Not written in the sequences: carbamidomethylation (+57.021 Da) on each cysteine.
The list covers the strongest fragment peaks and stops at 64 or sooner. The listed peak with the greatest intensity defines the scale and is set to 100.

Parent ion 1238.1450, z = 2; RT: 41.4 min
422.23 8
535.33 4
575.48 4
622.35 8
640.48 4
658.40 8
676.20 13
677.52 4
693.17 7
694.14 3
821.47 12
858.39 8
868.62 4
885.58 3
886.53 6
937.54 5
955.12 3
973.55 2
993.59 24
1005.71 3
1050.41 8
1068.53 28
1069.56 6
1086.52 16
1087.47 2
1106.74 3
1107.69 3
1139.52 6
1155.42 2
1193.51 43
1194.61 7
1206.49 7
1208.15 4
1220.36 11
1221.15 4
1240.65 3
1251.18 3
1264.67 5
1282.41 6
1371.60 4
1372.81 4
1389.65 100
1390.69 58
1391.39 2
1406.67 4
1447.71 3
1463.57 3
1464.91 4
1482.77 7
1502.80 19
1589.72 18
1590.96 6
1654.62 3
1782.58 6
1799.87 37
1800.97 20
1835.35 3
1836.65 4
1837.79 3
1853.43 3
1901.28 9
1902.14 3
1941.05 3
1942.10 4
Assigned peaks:
422.23 → y3 +SCR
535.33 → y4 +I
622.35 → y5 +S
693.17 → y6 +A
821.47 → y7 +Q
993.59 → y9 +GD
1193.51 → y11 +SL
1389.65 → y13 +PV
1502.80 → y14 +L
1589.72 → y15 +S
1799.87 → y17 +PL
676.20 → b6
886.53 → b8 +PL
973.55 → b9 +S
1086.52 → b10 +L
1482.77 → b14
1941.05 → b19
1371.60 → y13-H2O
658.40 → b6-H2O
1068.53 → b10-H2O
1264.67 → b12-H2O
1464.91 → b14-H2O
858.39 → a8
694.14 → y6+i
1087.47 → b10+i
1194.61 → y11+i
1390.69 → y13+i
1800.97 → y17+i
1942.10 → b19+i
Assignment: IVM[Oxidation]TQSPLSLPVSLGDQASISCR
Probability: 0.99
Monoisotopic mass: 2474.2509 Da | Precursor mass error: +9.9 ppm | Share of listed intensity explained: 76% | Measured neutral mass: 2474.275 Da | Residues whose order the peaks leave open: I1-S6, P7-L8, P11-V12, S13-L14, G15-D16, S21-R23

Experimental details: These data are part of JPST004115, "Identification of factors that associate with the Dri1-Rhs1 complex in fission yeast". The study identifies fission yeast proteins that co-purify with the Dri1-Rhs1 complex, linked to ribosome biogenesis. Affinity purifications of the complex are compared with mock purifications in four replicates each, analysed by LC-MS. Protein digestion was performed with trypsin. For these measurements the instrument was LTQ Orbitrap and fragmentation was done by CID. Fragment tolerance: 0.5 m/z.